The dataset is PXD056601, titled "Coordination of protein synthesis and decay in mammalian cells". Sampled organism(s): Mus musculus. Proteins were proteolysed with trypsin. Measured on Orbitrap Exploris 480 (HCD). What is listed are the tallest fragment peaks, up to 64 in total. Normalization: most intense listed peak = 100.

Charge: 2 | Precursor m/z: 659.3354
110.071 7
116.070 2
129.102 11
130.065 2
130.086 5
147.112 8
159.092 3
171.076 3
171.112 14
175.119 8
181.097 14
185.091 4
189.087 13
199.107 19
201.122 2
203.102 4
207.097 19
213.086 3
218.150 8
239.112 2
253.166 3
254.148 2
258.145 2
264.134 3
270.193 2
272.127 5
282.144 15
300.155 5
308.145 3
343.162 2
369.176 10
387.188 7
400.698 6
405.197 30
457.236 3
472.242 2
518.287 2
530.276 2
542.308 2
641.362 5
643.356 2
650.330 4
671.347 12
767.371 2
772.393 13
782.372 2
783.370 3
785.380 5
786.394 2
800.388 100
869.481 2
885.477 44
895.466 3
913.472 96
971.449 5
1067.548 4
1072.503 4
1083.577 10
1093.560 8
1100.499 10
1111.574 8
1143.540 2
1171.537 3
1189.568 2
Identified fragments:
m/z 207.097: y2
m/z 308.145: y3
m/z 405.197: y4
m/z 270.193: b2
m/z 542.308: b5
m/z 671.347: b6
m/z 800.388: b7
m/z 400.698: b7++
m/z 913.472: b8
m/z 457.236: b8++
m/z 1111.574: b10
m/z 189.087: y2-H2O
m/z 387.188: y4-H2O
m/z 253.166: b2-NH3
m/z 782.372: b7-H2O
m/z 895.466: b8-H2O
m/z 1093.560: b10-H2O
m/z 643.356: a6
m/z 772.393: a7
m/z 885.477: a8
m/z 1083.577: a10
m/z 650.330: p-H2O++
m/z 171.112: int. PT-CO
m/z 181.097: int. PT-H2O
m/z 185.091: int. TT-H2O
m/z 199.107: int. PT
m/z 203.102: int. TT
m/z 282.144: int. PTT-H2O
m/z 300.155: int. PTT
Proposed sequence: LRQSGEELPTTS
Posterior probability: 99%
PTMs: none
Theoretical neutral mass: 1316.6572 Da
Precursor error: -0.7 ppm
Share of listed intensity explained: 76%
Backbone bonds with an ion: 7 of 11
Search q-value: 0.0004
Organism: Mus musculus
Order not fixed by the main ion series: L1-R2, Q3-G5, T11-S12